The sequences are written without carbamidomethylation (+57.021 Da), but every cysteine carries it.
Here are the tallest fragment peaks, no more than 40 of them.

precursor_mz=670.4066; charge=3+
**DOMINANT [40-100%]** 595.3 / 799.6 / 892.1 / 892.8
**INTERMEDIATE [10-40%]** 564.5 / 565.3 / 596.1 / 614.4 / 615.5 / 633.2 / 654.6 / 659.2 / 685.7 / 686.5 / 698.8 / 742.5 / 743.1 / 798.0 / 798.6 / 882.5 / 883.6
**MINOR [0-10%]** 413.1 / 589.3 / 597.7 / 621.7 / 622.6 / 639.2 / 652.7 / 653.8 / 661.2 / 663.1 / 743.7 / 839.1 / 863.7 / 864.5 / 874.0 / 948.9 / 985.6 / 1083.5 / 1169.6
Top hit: LLGELLKDNSKLAPALSVK [0.99]
Elemental formula: C91H161N23O27; Monoisotopic mass: 2008.1932 Da; Error: +2.4 ppm; Explained intensity: 53%; Bond coverage: 12 of 18; Organism: Mus musculus; Order taken from the database: K7-D8, N9-S10, P14-L16, S17-K19
Fragment matches: b4 = 413.1, y11 2+ = 564.5, y17 3+ = 595.3, y6 = 614.4, y6 M+1 = 615.5, y18 3+ = 633.2, b6 = 639.2, b12-H2O 2+ = 653.8, b12 2+ = 663.1, y13 2+ or y7 = 685.7, b13 2+ = 698.8, y14 2+ = 742.5, y8 = 798.6, b16 2+ = 839.1, y16 2+ = 863.7, b8-H2O = 864.5, b8 or b17 2+ = 882.5, y17 2+ = 892.1, y18 2+ = 948.9, b10 = 1083.5

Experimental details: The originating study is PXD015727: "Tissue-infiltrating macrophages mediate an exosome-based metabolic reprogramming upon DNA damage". The material is from Mus musculus. Recorded for this sample: run type: fraction series; material: bone marrow-derived macrophage conditioned medium; medium: serum-free medium; time: 24 hours culture; extract: SDS-PAGE gel slices, in-gel trypsin digest. Proteolytic enzyme: trypsin. The data come from LTQ Orbitrap. Fragments were measured at unit resolution, so match them within 0.5 m/z.